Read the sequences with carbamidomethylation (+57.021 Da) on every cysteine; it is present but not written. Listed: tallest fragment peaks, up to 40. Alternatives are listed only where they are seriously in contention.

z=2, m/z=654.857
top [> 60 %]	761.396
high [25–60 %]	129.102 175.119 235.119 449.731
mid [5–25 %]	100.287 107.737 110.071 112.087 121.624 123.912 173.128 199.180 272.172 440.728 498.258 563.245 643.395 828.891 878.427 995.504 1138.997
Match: LLSPHPAGTYPR
Confidence: probable
Alternatives: none
Theoretical neutral mass: 1307.6986 Da; Explained intensity: 65%; Bond coverage: 5 of 11; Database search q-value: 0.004; Protein match: Sialidase domain-containing protein (ASPBRDRAFT_50009, A0A1L9UZ85); Position in protein: 53-64; Precursor neutral mass: 1307.699 Da
Labelled peaks: 761.396 [y7], 449.731 [y8++], 235.119 [internal PH], 175.119 [y1], 498.258 [y9++], 272.172 [y2], 995.504 [y9], 112.087 [immonium R-NH3], 110.071 [immonium H], 440.728 [y8-H2O++], 199.180 [a2]

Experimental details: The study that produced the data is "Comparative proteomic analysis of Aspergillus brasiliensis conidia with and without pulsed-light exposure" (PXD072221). Source species: Aspergillus brasiliensis CBS 101740. The sample: strain: CBS 101740; material: conidia; treatment: untreated control; dose: 0 J/cm2. Cleavage enzyme: trypsin. The data come from Q Exactive HF.